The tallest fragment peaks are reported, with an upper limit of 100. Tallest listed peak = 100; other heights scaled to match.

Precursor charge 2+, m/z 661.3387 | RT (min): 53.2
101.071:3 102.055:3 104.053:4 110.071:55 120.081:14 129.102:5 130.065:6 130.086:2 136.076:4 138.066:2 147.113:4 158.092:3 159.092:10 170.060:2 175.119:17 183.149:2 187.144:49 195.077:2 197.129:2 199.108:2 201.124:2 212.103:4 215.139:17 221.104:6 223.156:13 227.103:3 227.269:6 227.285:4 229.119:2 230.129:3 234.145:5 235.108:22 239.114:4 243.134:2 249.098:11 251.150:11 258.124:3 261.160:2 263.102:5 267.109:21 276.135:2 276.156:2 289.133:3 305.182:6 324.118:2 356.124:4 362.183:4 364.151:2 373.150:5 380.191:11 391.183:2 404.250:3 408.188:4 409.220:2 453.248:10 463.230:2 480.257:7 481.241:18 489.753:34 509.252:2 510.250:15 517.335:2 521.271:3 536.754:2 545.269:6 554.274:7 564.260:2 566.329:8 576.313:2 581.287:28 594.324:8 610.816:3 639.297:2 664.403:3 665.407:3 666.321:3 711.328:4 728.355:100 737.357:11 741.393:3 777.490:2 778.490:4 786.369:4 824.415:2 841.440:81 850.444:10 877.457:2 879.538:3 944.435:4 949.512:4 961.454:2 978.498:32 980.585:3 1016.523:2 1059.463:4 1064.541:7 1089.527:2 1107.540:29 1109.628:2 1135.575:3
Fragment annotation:
- y6, 728.355
- y7, 841.440
- immonium H, 110.071
- a2, 187.144
- y8(2+), 489.753
- y8, 978.498
- y9, 1107.540
- y5, 581.287
- internal EH, 267.109
- b4, 481.241
- y1, 175.119
- b2, 215.139
- y4, 510.250
- immonium F, 120.081
- internal HL-CO, 223.156
- internal HL, 251.150
- internal EH-H2O, 249.098
- internal LEH, 380.191
- a4, 453.248
- b5, 594.324
- a5, 566.329
- y9(2+), 554.274
- y9-H2O(2+), 545.269
- internal LEH-H2O, 362.183
- immonium M, 104.053
- internal EH-CO, 239.114
- y6-NH3, 711.328
- b6, 741.393
- y10(2+), 610.816
- y2-NH3, 289.133
- y1-NH3, 158.092
- immonium E, 102.055
- y9-H2O, 1089.527
- b4-H2O, 463.230
- internal LF, 261.160
- internal FAG, 276.135
- internal LE, 243.134
- y7-NH3, 824.415
- b5-H2O, 576.313
- b9, 1016.523
- y5-NH3, 564.260
- b2-H2O, 197.129
Candidates, best first:
1) TLEHLFAGFMR	99%
Calculated mass: 1320.6649 Da
Precursor mass error: -1.5 ppm

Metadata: The protease used was trypsin. Tandem mass spectra were obtained by HCD.